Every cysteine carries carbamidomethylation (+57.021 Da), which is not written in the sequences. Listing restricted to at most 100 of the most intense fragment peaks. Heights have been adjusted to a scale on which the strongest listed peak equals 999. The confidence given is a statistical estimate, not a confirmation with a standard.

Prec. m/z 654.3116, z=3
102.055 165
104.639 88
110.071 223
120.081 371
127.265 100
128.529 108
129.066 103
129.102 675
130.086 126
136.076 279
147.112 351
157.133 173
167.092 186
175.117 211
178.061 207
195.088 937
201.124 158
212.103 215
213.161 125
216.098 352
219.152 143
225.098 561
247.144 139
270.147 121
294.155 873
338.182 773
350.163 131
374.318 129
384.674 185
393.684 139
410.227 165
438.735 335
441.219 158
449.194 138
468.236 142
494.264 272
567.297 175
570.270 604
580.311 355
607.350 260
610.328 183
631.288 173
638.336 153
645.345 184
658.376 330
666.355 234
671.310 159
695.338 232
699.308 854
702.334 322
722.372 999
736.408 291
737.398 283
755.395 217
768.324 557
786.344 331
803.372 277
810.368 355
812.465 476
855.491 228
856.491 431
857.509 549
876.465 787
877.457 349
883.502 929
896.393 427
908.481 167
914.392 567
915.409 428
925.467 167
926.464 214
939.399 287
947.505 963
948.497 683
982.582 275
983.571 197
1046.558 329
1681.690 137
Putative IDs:
- SHILEDDENSVDISM(+15.99)LK | very high
Elemental formula: C81H133N21O33S
Calculated mass: 1959.9095 Da
Error: +1.7 ppm
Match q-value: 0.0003
Protein: WD repeat and HMG-box DNA-binding protein 1 (WDHD1, O75717)
Protein positions: 374-390
Precursor neutral mass: 1959.913 Da
Peaks accounted for:
y1: 147.112
y4: 494.264
y5: 607.350
y6: 722.372
y8: 908.481
b2: 225.098
b3: 338.182
b5: 580.311
b6: 695.338
b7: 810.368
b8: 939.399
y1-H2O: 129.102
y1-NH3: 130.086
y6-CH4SO: 658.376
y14-H2O++: 803.372
E immonium: 102.055
H immonium: 110.071

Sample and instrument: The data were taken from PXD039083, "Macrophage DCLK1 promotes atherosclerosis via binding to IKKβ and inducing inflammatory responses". The biological material was derived from Homo sapiens. Conditions of this sample: strain: HEK293T; material: cell lysate immunoprecipitate; genotype: Flag-DCLK1 overexpression; extract: co-immunoprecipitation. Digest: trypsin. MS/MS on Q Exactive Plus, fragmentation by HCD.